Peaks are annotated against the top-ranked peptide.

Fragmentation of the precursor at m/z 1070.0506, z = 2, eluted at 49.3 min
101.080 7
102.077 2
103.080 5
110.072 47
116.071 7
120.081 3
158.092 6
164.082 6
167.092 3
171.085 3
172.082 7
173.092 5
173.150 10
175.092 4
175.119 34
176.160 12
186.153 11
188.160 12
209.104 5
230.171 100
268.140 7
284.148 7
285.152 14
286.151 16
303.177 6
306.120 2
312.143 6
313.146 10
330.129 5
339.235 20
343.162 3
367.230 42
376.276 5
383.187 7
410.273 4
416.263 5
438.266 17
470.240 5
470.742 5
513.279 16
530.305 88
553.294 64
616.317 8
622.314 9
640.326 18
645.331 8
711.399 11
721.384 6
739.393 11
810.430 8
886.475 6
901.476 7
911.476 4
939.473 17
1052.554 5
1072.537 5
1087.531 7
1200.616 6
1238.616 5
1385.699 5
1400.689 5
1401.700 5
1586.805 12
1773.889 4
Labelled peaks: nothing assigned
Likeliest peptide: no peptide assigned

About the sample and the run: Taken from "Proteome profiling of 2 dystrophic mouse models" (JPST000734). In terms of species, the sample is from Mus musculus. Recorded for this sample: strain: C57BL/6 background; material: tibialis anterior muscle; health: mixed: healthy and Duchenne muscular dystrophy models; time: 80 weeks of age; multiplexed genotypes: wild type, mdx, mdx52 (3 mice each); fraction: IEF fraction 34. Peptides were generated by digestion with trypsin. Mass spectrometer Q Exactive, fragmentation HCD.